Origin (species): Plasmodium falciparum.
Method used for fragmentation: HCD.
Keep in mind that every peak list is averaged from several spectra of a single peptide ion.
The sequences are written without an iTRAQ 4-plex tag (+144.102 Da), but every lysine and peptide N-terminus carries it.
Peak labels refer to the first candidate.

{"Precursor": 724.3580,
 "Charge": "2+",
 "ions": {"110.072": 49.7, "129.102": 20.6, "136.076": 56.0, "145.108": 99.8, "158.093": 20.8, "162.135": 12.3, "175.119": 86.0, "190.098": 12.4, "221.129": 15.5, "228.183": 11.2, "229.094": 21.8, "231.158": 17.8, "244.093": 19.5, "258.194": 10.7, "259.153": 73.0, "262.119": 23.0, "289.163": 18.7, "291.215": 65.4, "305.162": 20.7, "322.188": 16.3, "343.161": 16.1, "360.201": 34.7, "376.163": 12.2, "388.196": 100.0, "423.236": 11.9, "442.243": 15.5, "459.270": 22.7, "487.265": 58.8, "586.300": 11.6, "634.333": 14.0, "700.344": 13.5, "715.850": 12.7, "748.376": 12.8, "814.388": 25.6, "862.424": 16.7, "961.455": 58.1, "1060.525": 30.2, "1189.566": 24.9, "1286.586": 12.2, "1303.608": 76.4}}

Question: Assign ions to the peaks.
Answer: y1 +R 175.12, y2 +F 322.19, y3 +T 423.24, y4 +Y 586.30, y5 +N 700.34, y6 +N 814.39, y7 +F 961.46, y8 +V 1060.53, y9 +E 1189.57, b1 +N 259.15, b2 +E 388.20, b3 +V 487.27, b4 +F 634.33, b5 +N 748.38, b6 +N 862.42, y1-NH3 158.09, y2-NH3 305.16, a1 231.16, a2 360.20, a3 459.27, parent-NH3++ 715.85, internal NN 229.09, internal FN 262.12, internal FNN 376.16, immonium Y 136.08, intact tag 145.11

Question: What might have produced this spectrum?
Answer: NEVFNNYTFR
Certainty: 0.99
Competing matches: n/a